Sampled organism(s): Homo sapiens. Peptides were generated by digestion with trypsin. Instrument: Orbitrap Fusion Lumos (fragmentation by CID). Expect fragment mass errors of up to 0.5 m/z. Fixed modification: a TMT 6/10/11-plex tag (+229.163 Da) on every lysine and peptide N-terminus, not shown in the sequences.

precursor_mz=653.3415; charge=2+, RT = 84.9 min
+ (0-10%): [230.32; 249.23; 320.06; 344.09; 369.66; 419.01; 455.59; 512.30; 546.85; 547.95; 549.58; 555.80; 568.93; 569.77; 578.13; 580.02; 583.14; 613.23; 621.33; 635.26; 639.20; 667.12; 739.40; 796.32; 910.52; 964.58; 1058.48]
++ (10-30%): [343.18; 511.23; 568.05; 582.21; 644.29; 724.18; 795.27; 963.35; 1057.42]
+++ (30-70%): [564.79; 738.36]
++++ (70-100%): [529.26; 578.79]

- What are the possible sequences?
  LPAAGVGDM(ox)VM (0.99)

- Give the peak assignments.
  {"343.18": "b1", "511.23": "b3", "512.30": "b3 M+1", "568.05": "y5", "568.93": "y5 M+1", "582.21": "b4", "583.14": "b4 M+1", "621.33": "b5-H2O", "639.20": "b5", "644.29": "precursor-H2O^2", "667.12": "y6", "724.18": "y7", "738.36": "b6", "739.40": "b6 M+1", "795.27": "y8", "796.32": "y8 M+1", "910.52": "b8", "963.35": "y10", "1057.42": "b9", "1058.48": "b9 M+1"}